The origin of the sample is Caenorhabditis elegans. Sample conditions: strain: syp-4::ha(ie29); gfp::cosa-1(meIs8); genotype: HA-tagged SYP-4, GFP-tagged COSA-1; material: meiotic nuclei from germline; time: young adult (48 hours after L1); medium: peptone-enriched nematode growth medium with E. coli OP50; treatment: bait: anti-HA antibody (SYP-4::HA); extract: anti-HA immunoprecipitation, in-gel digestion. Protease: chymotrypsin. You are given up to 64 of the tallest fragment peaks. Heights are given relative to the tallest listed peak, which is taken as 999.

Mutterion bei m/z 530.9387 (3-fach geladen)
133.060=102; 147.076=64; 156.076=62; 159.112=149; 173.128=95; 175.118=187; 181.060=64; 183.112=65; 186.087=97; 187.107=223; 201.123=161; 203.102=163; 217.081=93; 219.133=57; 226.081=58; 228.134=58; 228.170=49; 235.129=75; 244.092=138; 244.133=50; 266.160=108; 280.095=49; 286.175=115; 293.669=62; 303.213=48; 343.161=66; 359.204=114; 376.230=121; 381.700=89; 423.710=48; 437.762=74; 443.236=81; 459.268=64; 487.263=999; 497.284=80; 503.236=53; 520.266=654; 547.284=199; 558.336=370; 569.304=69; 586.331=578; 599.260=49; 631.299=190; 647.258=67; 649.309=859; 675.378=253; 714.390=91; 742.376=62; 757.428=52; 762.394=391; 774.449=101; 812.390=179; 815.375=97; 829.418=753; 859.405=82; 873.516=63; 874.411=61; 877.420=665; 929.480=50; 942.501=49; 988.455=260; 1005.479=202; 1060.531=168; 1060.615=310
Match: RTTQVQDIEGC(cam)KR - confident
Formula: C63H111N23O23S
Calculated monoisotopic mass: 1589.7944 Da
Precursor mass error: -0.1 ppm
Explained intensity: 68%
Bonds covered: 9 of 12
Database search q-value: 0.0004
Protein: Peptidase M16 N-terminal domain-containing protein (ucr-2.3, Q9TZ33)
Residues: 341-353
Taxon: Caenorhabditis elegans
Termini: one end was not made by the enzyme
Residues the ladder does not order: R1-T3, G10-C11
Identified fragments: [(175.118, "y1"), (203.102, "internal-TT"), (228.134, "internal-QV"), (235.129, "b4-H2O++"), (244.092, "internal-QD"), (244.133, "b4++"), (293.669, "b5++"), (303.213, "y2"), (343.161, "internal-VQD"), (359.204, "b3"), (381.700, "y6++"), (459.268, "a4"), (487.263, "b4"), (520.266, "y4"), (558.336, "a5"), (569.304, "b5-NH3"), (586.331, "b5"), (631.299, "y5-H2O"), (649.309, "y5"), (714.390, "b6"), (762.394, "y6"), (812.390, "b7-NH3"), (829.418, "b7"), (859.405, "y7-H2O"), (877.420, "y7"), (942.501, "b8"), (988.455, "y8-NH3"), (1005.479, "y8")]